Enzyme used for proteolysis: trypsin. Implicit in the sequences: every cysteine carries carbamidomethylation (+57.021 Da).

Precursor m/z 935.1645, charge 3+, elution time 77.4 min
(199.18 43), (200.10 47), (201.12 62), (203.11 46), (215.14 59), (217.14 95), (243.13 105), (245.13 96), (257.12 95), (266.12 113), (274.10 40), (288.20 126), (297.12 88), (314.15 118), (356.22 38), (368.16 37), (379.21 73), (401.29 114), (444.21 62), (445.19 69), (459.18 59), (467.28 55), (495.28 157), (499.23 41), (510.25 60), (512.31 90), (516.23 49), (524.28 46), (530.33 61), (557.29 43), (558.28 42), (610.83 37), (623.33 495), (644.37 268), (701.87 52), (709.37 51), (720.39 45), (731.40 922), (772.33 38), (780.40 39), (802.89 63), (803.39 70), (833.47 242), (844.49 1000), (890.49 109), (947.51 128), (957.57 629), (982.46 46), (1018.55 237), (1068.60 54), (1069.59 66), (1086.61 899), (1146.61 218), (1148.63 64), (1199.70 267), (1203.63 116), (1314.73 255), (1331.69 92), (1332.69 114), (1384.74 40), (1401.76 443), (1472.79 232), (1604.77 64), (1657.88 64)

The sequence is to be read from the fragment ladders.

Converting the precursor at m/z 935.1645 (3+) to neutral mass gives 2802.472 Da.

Starting from water plus a proton (19.018), the y series reads from the C-terminus:
y2 288.20: +269.18 = possibly L/I + R (order not shown)
y3 401.29: +113.09 = L/I
y4 530.33: +129.04 = E
y5 644.37: +114.04 = N
y6 731.40: +87.03 = S
y7 844.49: +113.09 = L/I
y8 957.57: +113.08 = L/I
y9 1086.61: +129.04 = E
y10 1199.70: +113.09 = L/I
y11 1314.73: +115.03 = D
y12 1401.76: +87.03 = S
y13 1472.79: +71.03 = A
y15 1657.88: +185.09 = possibly A + N, or G + Q (order not shown)
Remainder from the last y ion to MH+: 1145.60 = a gap of unknown composition

Reading from the N-terminal end, the b series starts at a proton (1.007):
b2 245.13: +244.12 = possibly F + P, or L/I + M (order not shown)
b4 495.28: +250.15 = possibly H + L/I (order not shown)
b5 623.33: +128.05 = Q
b6 720.39: +97.06 = P
b7 833.47: +113.08 = L/I
b8 890.49: +57.02 = G
b9 947.51: +57.02 = G
b10 1018.55: +71.04 = A
b11 1146.61: +128.06 = Q
b12 1203.63: +57.02 = G
b13 1331.69: +128.06 = Q
b 1604.77: +273.08 = a gap of unknown composition

What the steps support is [244.12 Da][250.15 Da]QPLGGAQGQASDLELLSNEL[269.18 Da]; they leave the rest open. L is written for L/I.

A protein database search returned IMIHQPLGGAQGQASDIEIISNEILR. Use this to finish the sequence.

244.12 = IM (calculated 244.125)
250.15 = IH (calculated 250.143)
269.18 = LR (calculated 269.185)
Calculated mass 2802.470 Da; observed 2802.472 Da.

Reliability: near certain
Assignments:
* 288.20 = y2
* 401.29 = y3
* 530.33 = y4
* 644.37 = y5
* 731.40 = y6
* 844.49 = y7
* 957.57 = y8
* 1086.61 = y9
* 1199.70 = y10
* 1314.73 = y11
* 1401.76 = y12
* 1472.79 = y13
* 1657.88 = y15
* 245.13 = b2
* 495.28 = b4
* 623.33 = b5
* 720.39 = b6
* 833.47 = b7
* 890.49 = b8
* 947.51 = b9
* 1018.55 = b10
* 1146.61 = b11
* 1203.63 = b12
* 1331.69 = b13
* 701.87 = b14++
* 1604.77 = b16
* 802.89 = b16++
* 1068.60 = y9-H2O
* 1069.59 = y9-NH3
* 217.14 = a2
* 467.28 = a4
* 200.10 = internal-AQ
* 201.12 = internal-IS
* 215.14 = internal-IE-CO
* 243.13 = internal-IE
* 257.12 = internal-GAQ
* 266.12 = internal-HQ
* 274.10 = internal-ASD
* 314.15 = internal-QGQ
* 356.22 = internal-IEI
* 379.21 = internal-IHQ
* 444.21 = internal-ISNE
* 445.19 = internal-SDIE
* 510.25 = internal-MIHQ
* 524.28 = internal-PLGGAQ
* 803.39 = b16++ iso1
* 1332.69 = b13 iso1